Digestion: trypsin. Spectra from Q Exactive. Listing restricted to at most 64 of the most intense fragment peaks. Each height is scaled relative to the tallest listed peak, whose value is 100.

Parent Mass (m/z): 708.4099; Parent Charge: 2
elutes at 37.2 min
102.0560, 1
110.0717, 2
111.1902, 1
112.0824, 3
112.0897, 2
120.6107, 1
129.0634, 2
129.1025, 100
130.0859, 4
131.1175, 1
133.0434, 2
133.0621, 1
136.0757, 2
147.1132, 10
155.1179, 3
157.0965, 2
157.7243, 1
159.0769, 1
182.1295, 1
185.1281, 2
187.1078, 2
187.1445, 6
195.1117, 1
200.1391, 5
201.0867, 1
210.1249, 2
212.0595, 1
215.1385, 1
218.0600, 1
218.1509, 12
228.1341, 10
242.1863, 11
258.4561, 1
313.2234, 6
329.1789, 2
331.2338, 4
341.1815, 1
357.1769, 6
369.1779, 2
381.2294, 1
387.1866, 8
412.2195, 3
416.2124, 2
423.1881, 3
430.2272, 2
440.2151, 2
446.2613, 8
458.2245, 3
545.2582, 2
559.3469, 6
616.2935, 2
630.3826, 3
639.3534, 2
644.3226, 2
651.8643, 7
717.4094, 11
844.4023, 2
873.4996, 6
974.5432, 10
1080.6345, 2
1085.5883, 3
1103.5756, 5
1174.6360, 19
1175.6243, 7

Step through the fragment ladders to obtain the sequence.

A precursor at m/z 708.4099 with charge 2+ means a neutral mass of 1414.805 Da.

y-ion ladder, read starting at the C-terminus, from H2O plus a proton (19.018):
y1 147.1132: +128.0954 = K
y2 218.1509: +71.0377 = A
y3 331.2338: +113.0829 = L/I
y4 446.2613: +115.0275 = D
y5 559.3469: +113.0856 = L/I
y6 630.3826: +71.0357 = A
y7 717.4094: +87.0268 = S
y(n) 873.4996: +156.0902 = maybe R, or G + V; order not shown
y(n) 974.5432: +101.0436 = T
y(n) 1103.5756: +129.0324 = E
Whole peptide (MH+) minus the last y ion: 312.24 = a gap, left open

b series, reading in from the N-terminus, initial value a proton (1.007):
b2 242.1863: +241.1790 = maybe K + L/I; order not shown
b3 313.2234: +71.0371 = A
b(n) 1085.5883: +772.3649 = a gap, left open
The last b ion falls 312.21 short of MH+ minus water, which corresponds to maybe R + R

From these steps alone: <241.1790>AET<156.0902>SALDLAK. Leu and Ile weigh the same, so both are written L.

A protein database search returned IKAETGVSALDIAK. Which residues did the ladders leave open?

IK weighs 241.179, for the gap of 241.1790.
GV weighs 156.090, for the gap of 156.0902.
The peptide's calculated mass is 1414.803 Da.

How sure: 99%
Identified fragments: 102.0560 is imm E | 129.1025 is y(1)-H2O | 130.0859 is y(1)-NH3 | 147.1132 is y(1) | 200.1391 is y(2)-H2O | 218.1509 is y(2) | 242.1863 is b(2) | 313.2234 is b(3) | 331.2338 is y(3) | 387.1866 is int ETGV | 430.2272 is int KAET | 446.2613 is y(4) | 559.3469 is y(5) | 630.3826 is y(6) | 651.8643 is y(13)++ | 717.4094 is y(7) | 873.4996 is y(9) | 974.5432 is y(10) | 1085.5883 is b(11) | 1103.5756 is y(11) | 1174.6360 is y(12)